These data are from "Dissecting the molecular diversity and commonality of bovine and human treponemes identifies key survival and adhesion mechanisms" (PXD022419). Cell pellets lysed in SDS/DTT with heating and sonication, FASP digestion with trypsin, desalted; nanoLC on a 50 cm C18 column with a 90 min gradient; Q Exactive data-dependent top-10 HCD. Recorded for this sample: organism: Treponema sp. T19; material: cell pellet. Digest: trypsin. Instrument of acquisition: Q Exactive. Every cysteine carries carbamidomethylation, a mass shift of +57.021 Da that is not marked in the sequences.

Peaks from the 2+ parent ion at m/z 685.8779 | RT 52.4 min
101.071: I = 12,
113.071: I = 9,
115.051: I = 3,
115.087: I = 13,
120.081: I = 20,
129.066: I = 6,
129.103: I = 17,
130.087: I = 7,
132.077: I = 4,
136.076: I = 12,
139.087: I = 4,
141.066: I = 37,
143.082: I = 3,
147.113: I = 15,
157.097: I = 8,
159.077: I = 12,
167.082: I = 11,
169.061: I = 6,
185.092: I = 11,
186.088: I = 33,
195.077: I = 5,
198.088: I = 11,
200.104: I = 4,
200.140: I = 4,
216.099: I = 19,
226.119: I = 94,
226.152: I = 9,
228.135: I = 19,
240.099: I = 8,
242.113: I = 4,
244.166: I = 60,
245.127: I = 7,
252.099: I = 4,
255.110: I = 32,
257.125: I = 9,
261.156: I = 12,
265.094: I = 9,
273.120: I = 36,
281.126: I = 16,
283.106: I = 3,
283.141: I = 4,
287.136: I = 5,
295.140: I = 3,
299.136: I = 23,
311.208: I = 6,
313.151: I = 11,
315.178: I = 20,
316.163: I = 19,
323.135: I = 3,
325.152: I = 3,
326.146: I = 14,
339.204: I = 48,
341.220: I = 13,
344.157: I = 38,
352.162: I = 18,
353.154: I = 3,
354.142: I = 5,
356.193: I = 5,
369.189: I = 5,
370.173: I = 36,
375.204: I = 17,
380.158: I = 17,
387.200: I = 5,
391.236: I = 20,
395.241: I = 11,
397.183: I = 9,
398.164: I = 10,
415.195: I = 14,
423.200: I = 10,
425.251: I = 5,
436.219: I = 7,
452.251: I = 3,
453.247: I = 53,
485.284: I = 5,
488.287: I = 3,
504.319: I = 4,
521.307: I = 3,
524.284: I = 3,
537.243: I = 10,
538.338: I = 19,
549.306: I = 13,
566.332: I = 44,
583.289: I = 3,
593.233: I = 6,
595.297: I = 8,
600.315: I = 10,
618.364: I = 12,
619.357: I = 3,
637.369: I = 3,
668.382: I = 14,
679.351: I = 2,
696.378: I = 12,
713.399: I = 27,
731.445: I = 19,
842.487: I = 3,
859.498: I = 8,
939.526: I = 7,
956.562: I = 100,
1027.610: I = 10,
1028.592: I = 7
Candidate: GTNAAPQINLFPK
Confidence in the match: high, 99%
Chemical formula: C62H99N17O18
Theoretical neutral mass: 1369.7354 Da
Fragment matches: y8 at 956.562, y2 at 244.166, int PQIN at 453.247, int PQI at 339.204, int PQINL at 566.332, b4 at 344.157, b2-H2O at 141.066, b3 at 273.120, b3-H2O at 255.110, int PQINLF at 713.399, y3 at 391.236, immonium F at 120.081, a4 at 316.163, y6 at 731.445, int NLF at 375.204, y1-H2O at 129.103, y1 at 147.113, b4-H2O at 326.146, b5 at 415.195, int INL at 341.220, y5 at 618.364, immonium Q at 101.071, b2 at 159.077, b5-NH3 at 398.164, int NAA at 257.125, b5-H2O at 397.183, y7 at 859.498, y8-NH3 at 939.526, y1-NH3 at 130.087, a3 at 245.127, int TNA at 287.136, int QIN at 356.193, a5 at 387.200, y4 at 504.319, int INLF at 488.287, y7-NH3 at 842.487